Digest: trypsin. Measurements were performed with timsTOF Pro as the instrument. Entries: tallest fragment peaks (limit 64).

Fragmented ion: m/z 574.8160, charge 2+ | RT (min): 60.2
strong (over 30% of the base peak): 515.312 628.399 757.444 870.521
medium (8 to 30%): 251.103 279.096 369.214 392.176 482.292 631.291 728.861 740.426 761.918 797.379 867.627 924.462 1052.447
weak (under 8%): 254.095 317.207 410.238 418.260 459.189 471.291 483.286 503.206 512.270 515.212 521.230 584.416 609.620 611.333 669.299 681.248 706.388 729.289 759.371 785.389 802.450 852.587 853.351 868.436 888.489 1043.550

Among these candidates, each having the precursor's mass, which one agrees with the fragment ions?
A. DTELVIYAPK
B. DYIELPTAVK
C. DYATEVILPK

The answer is B.

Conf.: 99%
What each peak is:
| m/z | ion |
|---|---|
| 251.103 | a2 |
| 279.096 | b2 |
| 392.176 | b3 |
| 418.260 | y4 |
| 503.206 | b4-H2O |
| 515.312 | y5 |
| 521.230 | b4 |
| 628.399 | y6 |
| 740.426 | y7-NH3 |
| 757.444 | y7 |
| 870.521 | y8 |